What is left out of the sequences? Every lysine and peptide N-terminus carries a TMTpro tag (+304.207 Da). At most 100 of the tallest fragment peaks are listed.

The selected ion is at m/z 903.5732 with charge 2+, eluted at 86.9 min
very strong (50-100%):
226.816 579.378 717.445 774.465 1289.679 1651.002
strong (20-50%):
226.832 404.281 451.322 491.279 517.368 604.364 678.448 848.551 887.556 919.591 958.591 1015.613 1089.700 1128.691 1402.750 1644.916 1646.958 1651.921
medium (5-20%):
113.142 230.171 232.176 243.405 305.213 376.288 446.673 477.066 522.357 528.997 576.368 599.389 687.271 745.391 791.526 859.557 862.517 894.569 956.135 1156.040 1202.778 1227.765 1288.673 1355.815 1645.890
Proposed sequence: GEILGIAGLVGAK
Posterior probability: 99%
Mods: only the fixed ones
Molecular formula: C70[13C]14H146N16[15N]4O22
Precursor mass error: +2.6 ppm
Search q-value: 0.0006
Precursor neutral mass: 1805.132 Da
Assignments:
y1	451.322
y2	522.357
y3	579.378
y4	678.448
y5	791.526
y6	848.551
y7	919.591
y9	1089.700
y10	1202.778
b2	491.279
b3	604.364
b4	717.445
b5	774.465
b6	887.556
b7	958.591
b8	1015.613
b9	1128.691
b10	1227.765
b12	1355.815
a3	576.368
a6	859.557
precursor-H2O 2+	894.569
whole tag	305.213

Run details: For digestion, trypsin was used. Tandem mass spectra were obtained on Orbitrap Fusion Lumos.